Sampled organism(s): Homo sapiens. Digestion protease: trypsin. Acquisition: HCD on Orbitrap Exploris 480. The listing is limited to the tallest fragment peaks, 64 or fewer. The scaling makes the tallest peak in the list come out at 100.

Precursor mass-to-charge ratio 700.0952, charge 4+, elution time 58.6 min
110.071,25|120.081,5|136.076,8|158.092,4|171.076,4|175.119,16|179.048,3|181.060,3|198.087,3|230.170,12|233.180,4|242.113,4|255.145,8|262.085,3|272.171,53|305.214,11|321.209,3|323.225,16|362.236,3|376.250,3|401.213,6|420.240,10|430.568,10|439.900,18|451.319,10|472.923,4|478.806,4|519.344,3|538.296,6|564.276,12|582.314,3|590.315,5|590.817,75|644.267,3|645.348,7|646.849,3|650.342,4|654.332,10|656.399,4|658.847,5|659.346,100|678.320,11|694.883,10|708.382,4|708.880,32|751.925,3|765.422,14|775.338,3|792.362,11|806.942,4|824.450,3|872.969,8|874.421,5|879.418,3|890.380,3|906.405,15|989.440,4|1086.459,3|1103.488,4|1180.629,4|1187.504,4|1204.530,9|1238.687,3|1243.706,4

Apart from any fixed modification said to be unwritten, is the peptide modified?
Yes, it has a TMTpro tag on the N-terminus and oxidation on M13.

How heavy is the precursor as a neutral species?
It is 2796.352 Da, since (m/z − 1.00728) × 4 gives that value.

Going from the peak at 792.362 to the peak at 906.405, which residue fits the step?
They sit 114.043 apart, and that matches asparagine (N) (residue mass 114.043).

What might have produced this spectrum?
(tmtpro)-DQTIRFDHVITNM(ox)NNNYEPR, confident

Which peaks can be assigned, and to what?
{"175.119": "y1", "272.171": "y2", "401.213": "y3", "564.276": "y4", "678.320": "y5", "792.362": "y6", "906.405": "y7", "420.240": "b1", "1180.629": "b7", "590.817": "b7++", "659.346": "b8++", "439.900": "b8+++", "708.880": "b9++", "472.923": "b9+++", "765.422": "b10++", "872.969": "b12++", "582.314": "b12+++", "158.092": "y1-NH3", "255.145": "y2-NH3", "775.338": "y6-NH3", "989.440": "y8-CH4SO", "1103.488": "y9-CH4SO", "1204.530": "y10-CH4SO", "650.342": "b8-H2O++", "806.942": "b11-H2O++", "262.085": "NM(ox) internal", "110.071": "H immonium", "120.081": "F immonium", "136.076": "Y immonium", "305.214": "cleaved tag"}